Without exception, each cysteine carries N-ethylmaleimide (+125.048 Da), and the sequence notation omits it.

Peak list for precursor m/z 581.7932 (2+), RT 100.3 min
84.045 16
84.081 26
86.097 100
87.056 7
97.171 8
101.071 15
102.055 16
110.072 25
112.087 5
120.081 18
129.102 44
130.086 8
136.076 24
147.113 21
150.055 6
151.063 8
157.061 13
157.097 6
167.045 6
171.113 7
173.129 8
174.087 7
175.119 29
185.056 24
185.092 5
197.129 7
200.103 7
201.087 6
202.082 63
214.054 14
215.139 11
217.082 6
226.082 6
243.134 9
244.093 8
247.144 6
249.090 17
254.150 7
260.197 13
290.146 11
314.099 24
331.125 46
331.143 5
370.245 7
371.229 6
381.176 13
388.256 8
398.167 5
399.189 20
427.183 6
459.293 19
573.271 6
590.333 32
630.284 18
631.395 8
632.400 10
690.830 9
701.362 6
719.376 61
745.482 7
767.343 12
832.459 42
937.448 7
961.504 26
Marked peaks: 84.05 E-H2O immonium; 84.08 K-NH3 immonium; 86.10 L/I immonium; 87.06 N immonium; 101.07 Q immonium; 102.06 E immonium; 129.10 y(1)-H2O; 130.09 y(1)-NH3; 147.11 y(1); 174.09 a(2); 185.06 b(2)-NH3; 200.10 int. AQ; 202.08 b(2); 215.14 int. EL-CO; 226.08 int. NE-H2O; 243.13 int. EL; 244.09 int. NE; 260.20 y(2); 314.10 b(3)-NH3; 331.13 b(3); 331.14 int. MAQ; 370.25 y(3)-H2O; 371.23 y(3)-NH3; 388.26 y(3); 427.18 b(4)-NH3; 459.29 y(4); 590.33 y(5); 701.36 y(6)-H2O; 719.38 y(6); 832.46 y(7); 961.50 y(8)
What it could be: {"SNELEMAQLK": "99%"}
Modifications: none; Calculated mass: 1161.5700 Da; Mass error: +1.6 ppm; Bonds covered: 8 of 9; Protein's organism: Drosophila melanogaster; Observed mass: 1161.572 Da; Order not shown by the fragments: S1-N2

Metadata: Source species: Drosophila melanogaster. Sample conditions: strain: S2R+; material: cells; genotype: control knockdown (lacZ dsRNA). Peptides were generated by digestion with trypsin. Mass spectrometer Q Exactive Plus, fragmentation HCD.